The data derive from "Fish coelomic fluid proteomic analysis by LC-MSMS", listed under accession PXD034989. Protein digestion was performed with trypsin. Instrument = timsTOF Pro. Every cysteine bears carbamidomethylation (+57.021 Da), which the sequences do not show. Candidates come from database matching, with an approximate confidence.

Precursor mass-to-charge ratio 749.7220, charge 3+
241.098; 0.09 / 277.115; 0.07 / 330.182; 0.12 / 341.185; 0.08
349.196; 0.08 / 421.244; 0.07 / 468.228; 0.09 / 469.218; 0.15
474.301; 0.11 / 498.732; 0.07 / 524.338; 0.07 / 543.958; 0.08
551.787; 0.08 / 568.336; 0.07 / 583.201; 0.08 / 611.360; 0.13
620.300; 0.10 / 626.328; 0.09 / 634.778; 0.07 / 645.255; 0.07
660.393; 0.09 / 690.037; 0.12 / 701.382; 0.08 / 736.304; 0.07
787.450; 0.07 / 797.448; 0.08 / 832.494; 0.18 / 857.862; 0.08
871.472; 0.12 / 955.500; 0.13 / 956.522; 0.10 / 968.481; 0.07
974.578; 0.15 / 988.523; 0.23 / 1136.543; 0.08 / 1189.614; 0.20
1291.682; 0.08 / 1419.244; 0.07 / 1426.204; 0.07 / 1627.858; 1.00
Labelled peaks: {"474.30": "y(4)", "611.36": "y(5) +H", "797.45": "y(6) +W", "955.50": "y(8) +GT", "551.79": "y(9)^2 +F", "1189.61": "y(10) +S", "701.38": "y(12)^2 +IV", "1627.86": "y(14) +PE", "620.30": "b(6)"}
Top candidate: SGQFSLPEIVSFGTWHVVTR (prob. 0.90)
Modifications: none
Elemental formula: C104H155N27O29
Theoretical neutral mass: 2246.1484 Da
Precursor error: -1.9 ppm
Backbone bonds with an ion: 8 of 19
Precursor neutral mass: 2246.144 Da
Order taken from the database: S1-L6, P7-E8, I9-V10, G13-T14, V17-R20